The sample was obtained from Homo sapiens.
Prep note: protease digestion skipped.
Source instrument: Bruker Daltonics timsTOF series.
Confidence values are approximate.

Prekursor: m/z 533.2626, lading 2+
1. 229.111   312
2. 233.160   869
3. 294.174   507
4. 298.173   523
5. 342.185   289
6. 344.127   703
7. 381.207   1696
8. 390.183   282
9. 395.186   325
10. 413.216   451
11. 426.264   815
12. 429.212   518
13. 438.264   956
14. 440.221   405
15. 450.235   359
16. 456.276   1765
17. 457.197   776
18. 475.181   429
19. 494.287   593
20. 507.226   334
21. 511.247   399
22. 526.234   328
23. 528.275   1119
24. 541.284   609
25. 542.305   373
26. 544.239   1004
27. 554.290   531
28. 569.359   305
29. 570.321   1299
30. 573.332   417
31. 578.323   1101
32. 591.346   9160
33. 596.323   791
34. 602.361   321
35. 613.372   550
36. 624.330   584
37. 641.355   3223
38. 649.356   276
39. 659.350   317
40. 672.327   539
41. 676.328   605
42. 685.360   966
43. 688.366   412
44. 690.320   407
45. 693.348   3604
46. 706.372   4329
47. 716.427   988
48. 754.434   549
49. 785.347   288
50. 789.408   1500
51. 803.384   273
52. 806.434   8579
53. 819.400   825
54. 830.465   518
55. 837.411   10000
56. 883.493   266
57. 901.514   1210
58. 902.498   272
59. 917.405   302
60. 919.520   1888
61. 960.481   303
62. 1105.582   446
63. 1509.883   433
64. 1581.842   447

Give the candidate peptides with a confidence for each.
  DIMDPISKF: 99%

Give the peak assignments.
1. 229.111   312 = b2
2. 233.160   869 = n/a
3. 294.174   507 = y2
4. 298.173   523 = internal PIS
5. 342.185   289 = n/a
6. 344.127   703 = internal MDP
7. 381.207   1696 = y3
8. 390.183   282 = n/a
9. 395.186   325 = n/a
10. 413.216   451 = n/a
11. 426.264   815 = internal PISK
12. 429.212   518 = n/a
13. 438.264   956 = n/a
14. 440.221   405 = n/a
15. 450.235   359 = n/a
16. 456.276   1765 = n/a
17. 457.197   776 = n/a
18. 475.181   429 = b4
19. 494.287   593 = y4
20. 507.226   334 = n/a
21. 511.247   399 = n/a
22. 526.234   328 = n/a
23. 528.275   1119 = n/a
24. 541.284   609 = n/a
25. 542.305   373 = n/a
26. 544.239   1004 = n/a
27. 554.290   531 = n/a
28. 569.359   305 = n/a
29. 570.321   1299 = n/a
30. 573.332   417 = y5-H2O
31. 578.323   1101 = n/a
32. 591.346   9160 = y5
33. 596.323   791 = n/a
34. 602.361   321 = n/a
35. 613.372   550 = n/a
36. 624.330   584 = n/a
37. 641.355   3223 = n/a
38. 649.356   276 = n/a
39. 659.350   317 = n/a
40. 672.327   539 = n/a
41. 676.328   605 = n/a
42. 685.360   966 = n/a
43. 688.366   412 = y6-H2O
44. 690.320   407 = n/a
45. 693.348   3604 = n/a
46. 706.372   4329 = y6
47. 716.427   988 = n/a
48. 754.434   549 = n/a
49. 785.347   288 = n/a
50. 789.408   1500 = n/a
51. 803.384   273 = n/a
52. 806.434   8579 = n/a
53. 819.400   825 = y7-H2O
54. 830.465   518 = n/a
55. 837.411   10000 = y7
56. 883.493   266 = n/a
57. 901.514   1210 = n/a
58. 902.498   272 = n/a
59. 917.405   302 = n/a
60. 919.520   1888 = n/a
61. 960.481   303 = n/a
62. 1105.582   446 = n/a
63. 1509.883   433 = n/a
64. 1581.842   447 = n/a